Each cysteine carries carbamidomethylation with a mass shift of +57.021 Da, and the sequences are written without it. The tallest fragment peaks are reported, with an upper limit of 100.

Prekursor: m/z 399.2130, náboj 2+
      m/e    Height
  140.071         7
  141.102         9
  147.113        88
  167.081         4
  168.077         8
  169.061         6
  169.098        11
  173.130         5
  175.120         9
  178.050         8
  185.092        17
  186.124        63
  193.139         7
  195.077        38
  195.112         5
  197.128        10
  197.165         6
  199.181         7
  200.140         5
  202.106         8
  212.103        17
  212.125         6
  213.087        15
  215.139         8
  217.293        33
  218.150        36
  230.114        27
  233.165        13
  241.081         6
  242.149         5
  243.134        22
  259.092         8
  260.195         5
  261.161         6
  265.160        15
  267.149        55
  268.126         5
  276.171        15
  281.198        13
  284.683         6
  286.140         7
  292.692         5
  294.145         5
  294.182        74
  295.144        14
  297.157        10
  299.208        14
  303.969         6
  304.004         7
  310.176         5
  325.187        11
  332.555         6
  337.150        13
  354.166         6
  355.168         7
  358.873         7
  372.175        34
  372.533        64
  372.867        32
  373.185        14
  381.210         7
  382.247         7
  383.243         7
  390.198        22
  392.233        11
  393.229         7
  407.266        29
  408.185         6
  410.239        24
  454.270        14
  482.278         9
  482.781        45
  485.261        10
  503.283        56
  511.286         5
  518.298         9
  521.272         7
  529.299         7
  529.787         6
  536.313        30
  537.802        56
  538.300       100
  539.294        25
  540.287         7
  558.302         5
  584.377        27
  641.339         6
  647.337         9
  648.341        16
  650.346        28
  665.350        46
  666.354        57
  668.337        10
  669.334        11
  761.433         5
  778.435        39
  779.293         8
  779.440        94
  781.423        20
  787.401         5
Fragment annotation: y1 +K (147.113); y2 +A (218.150); y4 +GD (390.198); y5 +I (503.283); y6 +F (650.346); b2 +FF (295.144); y2-H2O (200.140); a2 (267.149)
Likeliest peptide: FFIGDAK [very strong, 98%]
PTMs: none; Protein: Aquaporin-8 (AQP8, A0A3S5ZPM1); Stretches of unproven order: G4-D5

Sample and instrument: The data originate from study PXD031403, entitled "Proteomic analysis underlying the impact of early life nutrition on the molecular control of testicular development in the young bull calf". Sample from Bos taurus. Conditions of this sample: material: testes parenchyma. enzyme=trypsin. Spectra from Q Exactive, fragmentation method HCD.